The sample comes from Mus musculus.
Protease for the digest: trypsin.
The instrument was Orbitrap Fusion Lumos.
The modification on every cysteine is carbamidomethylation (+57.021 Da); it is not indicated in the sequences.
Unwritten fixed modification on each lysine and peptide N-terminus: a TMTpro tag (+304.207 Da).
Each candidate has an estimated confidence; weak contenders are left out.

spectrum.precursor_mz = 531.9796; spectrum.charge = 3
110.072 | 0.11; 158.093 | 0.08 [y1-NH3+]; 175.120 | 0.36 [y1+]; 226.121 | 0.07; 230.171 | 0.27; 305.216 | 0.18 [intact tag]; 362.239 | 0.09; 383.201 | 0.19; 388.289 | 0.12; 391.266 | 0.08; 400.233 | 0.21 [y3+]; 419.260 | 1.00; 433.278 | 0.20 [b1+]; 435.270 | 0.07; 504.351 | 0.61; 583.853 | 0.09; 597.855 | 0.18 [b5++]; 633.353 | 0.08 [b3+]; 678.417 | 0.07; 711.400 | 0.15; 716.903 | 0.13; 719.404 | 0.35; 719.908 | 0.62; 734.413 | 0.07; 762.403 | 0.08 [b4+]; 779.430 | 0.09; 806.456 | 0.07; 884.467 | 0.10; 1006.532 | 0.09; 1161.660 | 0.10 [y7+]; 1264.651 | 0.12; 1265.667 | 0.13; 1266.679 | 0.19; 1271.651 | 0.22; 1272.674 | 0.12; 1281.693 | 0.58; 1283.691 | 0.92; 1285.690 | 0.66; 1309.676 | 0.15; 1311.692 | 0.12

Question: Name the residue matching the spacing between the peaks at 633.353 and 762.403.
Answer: Gap 129.050: glutamate (E), residue mass 129.043.

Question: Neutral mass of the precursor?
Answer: 1592.917 Da, i.e. (m/z − 1.00728) × 3.

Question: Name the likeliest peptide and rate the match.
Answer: {"QAEEKPQR": "high"}